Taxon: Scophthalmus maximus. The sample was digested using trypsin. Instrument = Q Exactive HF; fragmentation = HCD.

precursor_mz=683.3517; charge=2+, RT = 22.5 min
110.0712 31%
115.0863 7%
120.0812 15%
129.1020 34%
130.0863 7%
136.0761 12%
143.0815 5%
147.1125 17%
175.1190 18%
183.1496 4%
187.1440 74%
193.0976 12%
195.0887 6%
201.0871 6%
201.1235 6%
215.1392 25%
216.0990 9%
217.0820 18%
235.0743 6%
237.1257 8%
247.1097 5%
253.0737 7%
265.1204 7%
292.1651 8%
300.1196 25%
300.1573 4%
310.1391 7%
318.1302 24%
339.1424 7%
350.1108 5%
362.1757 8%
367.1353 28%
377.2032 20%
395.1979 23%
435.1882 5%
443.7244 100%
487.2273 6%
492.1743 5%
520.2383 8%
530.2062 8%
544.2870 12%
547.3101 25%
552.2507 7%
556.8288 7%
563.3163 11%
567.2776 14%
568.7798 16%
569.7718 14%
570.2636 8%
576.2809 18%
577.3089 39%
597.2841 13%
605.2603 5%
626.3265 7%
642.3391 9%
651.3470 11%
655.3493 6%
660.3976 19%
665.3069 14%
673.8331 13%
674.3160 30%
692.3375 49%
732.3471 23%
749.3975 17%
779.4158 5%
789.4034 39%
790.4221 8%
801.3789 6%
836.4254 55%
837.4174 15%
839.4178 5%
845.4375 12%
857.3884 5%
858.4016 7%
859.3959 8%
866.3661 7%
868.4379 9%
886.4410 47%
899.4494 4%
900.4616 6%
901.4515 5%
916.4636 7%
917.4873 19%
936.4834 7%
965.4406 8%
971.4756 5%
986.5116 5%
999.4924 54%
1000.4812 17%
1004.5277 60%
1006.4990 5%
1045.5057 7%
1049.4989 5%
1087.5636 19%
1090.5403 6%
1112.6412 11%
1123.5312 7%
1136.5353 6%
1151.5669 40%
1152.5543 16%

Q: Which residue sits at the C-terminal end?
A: Lysine, K.

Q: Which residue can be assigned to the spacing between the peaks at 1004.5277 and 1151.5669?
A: Between the peaks lies a gap of 147.0392, matching methionine (M) with oxidation, for which the residue mass is 147.0354.

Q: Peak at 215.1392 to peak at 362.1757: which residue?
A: The distance between the peaks is 147.0365, which fits the residue mass of methionine (M) with oxidation, 147.0354.

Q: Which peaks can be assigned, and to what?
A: y1 (147.1125), y3 (377.2032), y5 (547.3101), y6 (660.3976), y8 (917.4873), y9 (1004.5277), y10 (1151.5669), y10²⁺ (576.2809), b2 (215.1392), b3 (362.1757), b10 (1090.5403), y1-H2O (129.1020), y1-NH3 (130.0863), y8-NH3 (900.4616), y9-H2O (986.5116), y10-CH4SO (1087.5636), y10-CH4SO²⁺ (544.2870), y10-H2O²⁺ (567.2776), b7-H2O (801.3789), b8-H2O (858.4016), b8-NH3 (859.3959), b9-H2O (971.4756), a2 (187.1440), precursor-CH4SO²⁺ (651.3470), int(ELG) (300.1573), int(M[Oxidation]SQE) (492.1743)

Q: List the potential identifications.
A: TLM[Oxidation]SQELGITEK
Confidence in the match: confident

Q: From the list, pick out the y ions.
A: y1, y3, y5, y6, y8, y9 and y10.

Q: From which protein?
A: AIG1-type G domain-containing protein (F2P81_014698, A0A6A4SJS2), residues 835 to 846; number of other genes with the same peptide: 2.

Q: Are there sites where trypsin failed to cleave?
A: None.

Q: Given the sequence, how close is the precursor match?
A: The calculated m/z comes out at 683.3501, for an error of +2.3 ppm.